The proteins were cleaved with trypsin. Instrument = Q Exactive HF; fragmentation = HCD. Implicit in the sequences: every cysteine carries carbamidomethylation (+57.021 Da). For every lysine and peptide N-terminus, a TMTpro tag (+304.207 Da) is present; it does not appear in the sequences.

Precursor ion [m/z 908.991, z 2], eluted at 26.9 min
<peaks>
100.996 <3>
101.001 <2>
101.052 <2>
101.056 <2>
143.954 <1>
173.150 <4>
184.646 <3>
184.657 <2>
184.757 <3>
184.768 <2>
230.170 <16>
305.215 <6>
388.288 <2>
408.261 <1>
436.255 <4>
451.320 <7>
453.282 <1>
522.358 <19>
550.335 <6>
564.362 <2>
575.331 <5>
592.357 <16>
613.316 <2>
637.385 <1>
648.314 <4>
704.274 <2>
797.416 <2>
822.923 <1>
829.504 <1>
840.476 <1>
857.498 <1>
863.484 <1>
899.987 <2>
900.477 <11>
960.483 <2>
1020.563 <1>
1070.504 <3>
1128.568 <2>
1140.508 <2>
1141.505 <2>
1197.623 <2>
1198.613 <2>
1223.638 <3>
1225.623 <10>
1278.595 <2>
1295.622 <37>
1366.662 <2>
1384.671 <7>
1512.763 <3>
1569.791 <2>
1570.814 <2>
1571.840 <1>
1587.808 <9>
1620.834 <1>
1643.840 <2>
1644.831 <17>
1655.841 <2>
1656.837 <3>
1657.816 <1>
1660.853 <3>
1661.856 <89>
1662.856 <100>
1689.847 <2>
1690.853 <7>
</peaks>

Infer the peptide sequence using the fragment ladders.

For precursor m/z 908.991 and charge 2+: neutral mass 1815.967 Da.

Reading from the C-terminal end, the y series starts at water plus a proton (19.018):
y1 451.320: +432.302 = K(+304.21)
y2 522.358: +71.038 = A
y3 637.385: +115.027 = D
y4 797.416: +160.031 = C(+57.02)
y5 960.483: +163.067 = Y
y7 1128.568: +168.085 = a mass that would fit A + P
y8 1225.623: +97.055 = P
From the final y ion to the whole peptide (MH+): 591.35 = a mass that would fit M + R, or T + W, after taking off the terminal +304.21

b-ion ladder, read starting at the N-terminus, from a single proton (1.007):
b1 436.255: +435.248 = M with the terminal +304.21
b2 592.357: +156.102 = R
b 857.498: +265.141 = an open gap
b 1020.563: +163.065 = Y
b 1295.622: +275.059 = a mass that would fit C(+57.02) + D
b 1366.662: +71.040 = A
(MH+ - H2O) less the final b ion: 432.30 = K(+304.21)

Partial sequence: MRP{168.085}YCDAK.

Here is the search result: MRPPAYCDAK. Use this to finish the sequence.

PA accounts for the 168.085 gap (calc. 168.090).
Peptide mass: 1815.962 Da (calculated).

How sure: 99%
Peaks accounted for: y1 (451.320), y2 (522.358), y3 (637.385), y4 (797.416), y5 (960.483), y7 (1128.568), y8 (1225.623), y8++ (613.316), b1 (436.255), b2 (592.357), b5 (857.498), b6 (1020.563), b8 (1295.622), b8++ (648.314), b9 (1366.662), b2-NH3 (575.331), b5-NH3 (840.476), b8-NH3 (1278.595), a1 (408.261), a2 (564.362), a5 (829.504), precursor-H2O++ (899.987), precursor-NH3++ (900.477), int. PPAYCD (704.274), tag ion (305.215)